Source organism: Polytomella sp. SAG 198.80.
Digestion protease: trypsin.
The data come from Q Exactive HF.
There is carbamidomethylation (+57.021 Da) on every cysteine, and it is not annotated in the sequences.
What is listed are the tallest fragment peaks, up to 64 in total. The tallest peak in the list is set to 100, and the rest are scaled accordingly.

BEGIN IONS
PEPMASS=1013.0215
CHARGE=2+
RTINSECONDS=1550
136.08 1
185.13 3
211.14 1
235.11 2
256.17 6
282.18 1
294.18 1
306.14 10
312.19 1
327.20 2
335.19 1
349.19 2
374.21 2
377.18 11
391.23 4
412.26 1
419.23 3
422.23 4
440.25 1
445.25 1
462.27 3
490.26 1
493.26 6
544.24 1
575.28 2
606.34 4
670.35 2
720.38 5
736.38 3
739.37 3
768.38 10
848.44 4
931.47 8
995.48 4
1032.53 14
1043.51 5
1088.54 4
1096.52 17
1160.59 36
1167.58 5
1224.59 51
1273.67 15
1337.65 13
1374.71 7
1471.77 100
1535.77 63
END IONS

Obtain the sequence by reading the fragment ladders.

From precursor m/z 1013.0215 and charge 2+, the neutral mass comes to 2024.028 Da.

y ions in order from the C-terminus, measured from water plus a proton (19.018):
y(n) 335.19: +316.17 = an open gap
y(n) 422.23: +87.04 = S
y(n) 493.26: +71.03 = A
y(n) 606.34: +113.08 = L/I
y(n) 720.38: +114.04 = N
y(n) 848.44: +128.06 = Q
y(n) 995.48: +147.04 = M(+15.99)
y(n) 1096.52: +101.04 = T
y(n) 1167.58: +71.06 = A
y(n) 1224.59: +57.01 = G
y(n) 1535.77: +311.18 = an open gap
From the last y ion up to MH+: 489.27 = an open gap

b ions: N-terminus first, starting mass one proton (1.007):
b2 185.13: +184.12 = maybe A + L/I; order not shown
b3 256.17: +71.04 = A
b4 419.23: +163.06 = Y
b5 490.26: +71.03 = A

Together the steps give (184.12 Da)AYA(311.18 Da)GATM[Oxidation]QNLAS(316.17 Da), with each open stretch written as its mass. Any L could be I.

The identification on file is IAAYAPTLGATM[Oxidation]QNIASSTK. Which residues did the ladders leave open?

The gap of 184.12 is IA, calculated 184.121.
The gap of 311.18 is PTL, calculated 311.185.
The gap of 316.17 is STK, calculated 316.175.
Whole peptide: calculated 2024.025 Da, measured 2024.028.

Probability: 99%
Interpreted peaks: 1471.77 is y15-64, 1535.77 is y15, 1224.59 is y12, 1160.59 is y12-64, 1096.52 is y10, 1273.67 is y13-64, 1032.53 is y10-64, 1337.65 is y13, 377.18 is internal-AAYA, 306.14 is internal-AAY, 768.38 is y15(2+), 1374.71 is y14-64, 256.17 is b3, 493.26 is y5, 720.38 is y7, 1167.58 is y11, 848.44 is y8, 995.48 is y9, 606.34 is y6, 422.23 is y4, 391.23 is a4, 419.23 is b4, 185.13 is b2, 462.27 is a5, 235.11 is internal-AY, 670.35 is b7-18, 575.28 is y11-18(2+), 440.25 is internal-PTLGA, 136.08 is immonium Y, 335.19 is y3, 312.19 is internal-PTL, 294.18 is internal-PTL-18, 490.26 is b5